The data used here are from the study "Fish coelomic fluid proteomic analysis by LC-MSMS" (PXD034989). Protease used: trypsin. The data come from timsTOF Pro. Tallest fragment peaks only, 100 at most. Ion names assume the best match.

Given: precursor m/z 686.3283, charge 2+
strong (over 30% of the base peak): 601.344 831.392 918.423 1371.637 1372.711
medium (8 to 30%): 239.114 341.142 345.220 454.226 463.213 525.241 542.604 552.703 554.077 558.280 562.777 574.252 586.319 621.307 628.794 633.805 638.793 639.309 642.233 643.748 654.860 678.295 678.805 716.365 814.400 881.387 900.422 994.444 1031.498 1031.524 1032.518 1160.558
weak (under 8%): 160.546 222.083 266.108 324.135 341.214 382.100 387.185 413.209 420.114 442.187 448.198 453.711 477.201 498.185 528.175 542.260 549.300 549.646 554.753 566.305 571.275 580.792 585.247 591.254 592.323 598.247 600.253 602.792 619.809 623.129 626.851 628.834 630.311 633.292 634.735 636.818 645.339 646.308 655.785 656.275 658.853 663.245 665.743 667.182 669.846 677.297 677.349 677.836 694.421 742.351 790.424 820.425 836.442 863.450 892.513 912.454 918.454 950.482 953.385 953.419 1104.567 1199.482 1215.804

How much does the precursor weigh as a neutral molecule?
Take the m/z, subtract 1.00728, multiply what remains by 2, and you get 1370.642 Da.

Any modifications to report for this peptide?
No.

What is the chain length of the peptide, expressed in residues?
Residue count: 12.

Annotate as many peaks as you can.
345.220 is y3 | 601.344 is y5 | 716.365 is y6 | 831.392 is y7 | 918.423 is y8 | 1031.524 is y9 | 341.142 is b3 | 454.226 is b4 | 656.275 is b6 | 900.422 is y8-H2O | 571.275 is y10-H2O²⁺ | 619.809 is y11-H2O²⁺ | 1371.637 is parent

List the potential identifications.
DPQLSDDQQAVR
How sure: 0.99
Could also be: none